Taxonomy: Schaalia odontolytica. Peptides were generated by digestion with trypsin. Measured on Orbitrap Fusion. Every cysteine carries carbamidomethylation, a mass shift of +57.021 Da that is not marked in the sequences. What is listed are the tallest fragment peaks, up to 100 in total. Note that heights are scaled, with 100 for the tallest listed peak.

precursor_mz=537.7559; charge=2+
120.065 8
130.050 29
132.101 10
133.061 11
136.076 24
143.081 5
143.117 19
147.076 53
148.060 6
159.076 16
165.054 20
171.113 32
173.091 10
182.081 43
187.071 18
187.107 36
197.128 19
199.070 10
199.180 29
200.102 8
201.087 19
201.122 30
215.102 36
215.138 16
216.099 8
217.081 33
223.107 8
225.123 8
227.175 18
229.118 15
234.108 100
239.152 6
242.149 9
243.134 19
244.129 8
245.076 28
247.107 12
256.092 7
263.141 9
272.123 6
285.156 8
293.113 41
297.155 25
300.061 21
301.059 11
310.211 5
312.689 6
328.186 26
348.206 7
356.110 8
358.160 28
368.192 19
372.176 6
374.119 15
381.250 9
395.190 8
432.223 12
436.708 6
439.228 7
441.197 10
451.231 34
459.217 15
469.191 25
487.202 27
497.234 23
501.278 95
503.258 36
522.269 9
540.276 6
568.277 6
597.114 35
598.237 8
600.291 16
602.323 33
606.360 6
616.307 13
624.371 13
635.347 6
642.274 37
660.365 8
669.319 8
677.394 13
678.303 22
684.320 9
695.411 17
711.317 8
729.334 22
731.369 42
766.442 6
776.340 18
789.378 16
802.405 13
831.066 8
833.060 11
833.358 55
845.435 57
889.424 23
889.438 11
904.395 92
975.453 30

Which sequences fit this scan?
VAAGCDPASAR
Reliability: near certain
Alternatives: none close

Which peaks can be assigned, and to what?
143.117: a2, 171.113: b2, 242.149: b3, 501.278: y5, 616.307: y6, 776.340: y7, 833.358: y8, 904.395: y9

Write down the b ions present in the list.
b2 and b3.

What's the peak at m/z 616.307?
It is y6 at m/z 616.307: the last 6 residues (DPASAR), charge 1+.